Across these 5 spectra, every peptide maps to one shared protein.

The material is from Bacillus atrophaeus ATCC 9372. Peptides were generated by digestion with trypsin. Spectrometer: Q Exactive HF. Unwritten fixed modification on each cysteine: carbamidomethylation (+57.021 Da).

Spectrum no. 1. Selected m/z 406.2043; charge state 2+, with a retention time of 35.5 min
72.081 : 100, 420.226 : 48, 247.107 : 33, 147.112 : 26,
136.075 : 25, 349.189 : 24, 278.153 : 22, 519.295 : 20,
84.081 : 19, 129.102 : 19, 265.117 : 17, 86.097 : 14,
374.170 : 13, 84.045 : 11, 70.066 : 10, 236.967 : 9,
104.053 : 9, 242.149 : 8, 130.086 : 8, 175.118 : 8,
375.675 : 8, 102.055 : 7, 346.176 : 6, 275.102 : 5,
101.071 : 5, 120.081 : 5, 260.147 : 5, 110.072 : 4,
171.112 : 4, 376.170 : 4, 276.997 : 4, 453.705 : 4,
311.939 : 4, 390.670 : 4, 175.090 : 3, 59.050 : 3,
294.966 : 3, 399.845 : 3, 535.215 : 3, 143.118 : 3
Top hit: EYVAAMK
ID confidence: very strong, 99%
Close rivals: -
Labelled peaks: 72.081 -> imm(V), 420.226 -> y4, 147.112 -> y1, 136.075 -> imm(Y), 349.189 -> y3, 278.153 -> y2, 519.295 -> y5, 84.081 -> imm(K-NH3), 129.102 -> y1-H2O, 265.117 -> a2, 374.170 -> b3-H2O, 84.045 -> imm(E-H2O), 104.053 -> imm(M), 242.149 -> internal VAA, 130.086 -> y1-NH3, 102.055 -> a1, 275.102 -> b2-H2O, 171.112 -> internal VA, 143.118 -> internal VA-CO

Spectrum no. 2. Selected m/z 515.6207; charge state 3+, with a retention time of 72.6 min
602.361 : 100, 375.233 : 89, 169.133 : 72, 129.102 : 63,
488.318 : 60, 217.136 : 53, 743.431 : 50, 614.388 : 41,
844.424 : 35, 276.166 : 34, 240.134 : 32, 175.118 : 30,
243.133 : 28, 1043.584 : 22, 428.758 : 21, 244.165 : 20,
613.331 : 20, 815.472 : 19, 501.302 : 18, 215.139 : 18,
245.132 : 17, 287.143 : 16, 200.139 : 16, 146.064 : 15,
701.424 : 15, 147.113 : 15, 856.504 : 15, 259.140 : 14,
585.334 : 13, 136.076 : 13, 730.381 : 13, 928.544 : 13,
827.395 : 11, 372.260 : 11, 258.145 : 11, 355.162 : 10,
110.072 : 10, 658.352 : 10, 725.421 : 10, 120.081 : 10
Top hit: LMEKDLNVNIVTR
ID confidence: very strong, 99%
Close rivals: -
Labelled peaks: 602.361 -> y5, 375.233 -> y3, 488.318 -> y4, 217.136 -> a2, 844.424 -> b7, 276.166 -> y2, 240.134 -> internal EK-H2O, 175.118 -> y1, 1043.584 -> y9, 815.472 -> y7, 245.132 -> b2, 701.424 -> y6, 259.140 -> y2-NH3, 585.334 -> y5-NH3, 730.381 -> b6, 827.395 -> b7-NH3, 258.145 -> internal EK

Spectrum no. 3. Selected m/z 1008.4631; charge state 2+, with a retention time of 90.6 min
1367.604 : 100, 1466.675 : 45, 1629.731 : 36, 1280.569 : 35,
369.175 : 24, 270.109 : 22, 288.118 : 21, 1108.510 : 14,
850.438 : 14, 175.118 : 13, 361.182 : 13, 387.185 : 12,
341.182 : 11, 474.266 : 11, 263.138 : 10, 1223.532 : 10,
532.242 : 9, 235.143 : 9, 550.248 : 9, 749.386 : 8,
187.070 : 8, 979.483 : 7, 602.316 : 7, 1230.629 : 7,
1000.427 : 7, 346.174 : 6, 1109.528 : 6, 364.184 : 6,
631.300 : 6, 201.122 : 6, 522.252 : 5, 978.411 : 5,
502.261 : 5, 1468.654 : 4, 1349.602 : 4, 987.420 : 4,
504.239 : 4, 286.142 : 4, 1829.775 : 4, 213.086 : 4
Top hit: GETVYVSGDEETFQIADR
ID confidence: very strong, 99%
Close rivals: -
Labelled peaks: 1367.604 -> y12, 1466.675 -> y13, 1629.731 -> y14, 1280.569 -> y11, 369.175 -> b4-H2O, 270.109 -> b3-H2O, 288.118 -> b3, 1108.510 -> y9, 850.438 -> y7, 175.118 -> y1, 361.182 -> y3, 387.185 -> b4, 474.266 -> y4, 263.138 -> internal VY, 1223.532 -> y10, 532.242 -> b5-H2O, 235.143 -> internal VY-CO, 550.248 -> b5, 749.386 -> y6, 187.070 -> b2, 979.483 -> y8, 602.316 -> y5, 346.174 -> internal TVY-H2O, 364.184 -> internal TVY, 631.300 -> b6-H2O, 201.122 -> internal TV, 522.252 -> a5, 1349.602 -> y12-H2O

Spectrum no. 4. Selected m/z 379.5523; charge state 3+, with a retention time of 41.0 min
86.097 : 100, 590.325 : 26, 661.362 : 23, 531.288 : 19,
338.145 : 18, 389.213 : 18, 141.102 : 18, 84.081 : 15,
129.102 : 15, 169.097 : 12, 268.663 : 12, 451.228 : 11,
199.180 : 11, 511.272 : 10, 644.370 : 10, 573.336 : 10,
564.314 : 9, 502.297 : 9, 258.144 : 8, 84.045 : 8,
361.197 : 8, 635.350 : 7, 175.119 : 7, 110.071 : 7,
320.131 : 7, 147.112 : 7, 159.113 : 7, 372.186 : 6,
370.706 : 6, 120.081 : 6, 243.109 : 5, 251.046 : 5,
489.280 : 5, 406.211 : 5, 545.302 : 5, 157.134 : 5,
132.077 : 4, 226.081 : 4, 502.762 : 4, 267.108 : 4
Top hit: AEHLLAINQK
ID confidence: very strong, 99%
Close rivals: -
Labelled peaks: 86.097 -> imm(L/I), 338.145 -> b3, 389.213 -> y3, 84.081 -> imm(K-NH3), 129.102 -> y1-H2O, 451.228 -> b4, 573.336 -> y5, 564.314 -> b5, 502.297 -> y4, 258.144 -> y2-NH3, 84.045 -> imm(E-H2O), 635.350 -> b6, 110.071 -> imm(H), 320.131 -> b3-H2O, 147.112 -> y1, 372.186 -> y3-NH3, 243.109 -> internal NQ, 267.108 -> internal EH

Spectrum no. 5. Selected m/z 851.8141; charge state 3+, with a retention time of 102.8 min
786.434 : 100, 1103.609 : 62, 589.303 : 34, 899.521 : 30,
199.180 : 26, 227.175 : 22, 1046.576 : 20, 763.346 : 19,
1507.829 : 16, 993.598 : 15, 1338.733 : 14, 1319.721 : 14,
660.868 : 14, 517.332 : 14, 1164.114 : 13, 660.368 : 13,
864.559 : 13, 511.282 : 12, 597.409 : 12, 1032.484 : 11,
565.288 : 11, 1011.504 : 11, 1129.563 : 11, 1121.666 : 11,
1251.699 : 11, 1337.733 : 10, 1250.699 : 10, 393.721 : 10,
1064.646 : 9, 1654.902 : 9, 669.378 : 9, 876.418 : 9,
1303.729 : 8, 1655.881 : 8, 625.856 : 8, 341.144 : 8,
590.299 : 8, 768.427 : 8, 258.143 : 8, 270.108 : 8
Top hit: IILTRPAVEAGESLGFLPGDLKEK
ID confidence: very strong, 99%
Close rivals: -
Labelled peaks: 786.434 -> y7, 1103.609 -> y10, 899.521 -> y8, 199.180 -> a2, 227.175 -> b2, 1046.576 -> y9, 1507.829 -> b15, 993.598 -> b9, 1338.733 -> b13 isotope, 1319.721 -> b13-H2O, 660.868 -> b13-NH3 2+, 517.332 -> y4, 1164.114 -> y22 2+, 660.368 -> b13-H2O 2+, 864.559 -> b8, 511.282 -> internal PGDLK, 597.409 -> b5, 1121.666 -> b11, 1251.699 -> b12 isotope, 1337.733 -> b13, 1250.699 -> b12, 393.721 -> y7 2+, 1064.646 -> b10, 1654.902 -> b16, 669.378 -> b13 2+, 1303.729 -> y12, 625.856 -> b12 2+, 768.427 -> y7-H2O, 258.143 -> y2-H2O, 270.108 -> internal PGD

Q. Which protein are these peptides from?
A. PhoH-like protein (BATR1942_10980, A0ABN3ZC73).

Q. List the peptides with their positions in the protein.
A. AEHLLAINQK (2-11), LMEKDLNVNIVTR (31-43), GETVYVSGDEETFQIADR (44-61), EYVAAMK (122-128), IILTRPAVEAGESLGFLPGDLKEK (163-186).

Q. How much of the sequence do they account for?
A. covered=72; length=319 residues; coverage=23%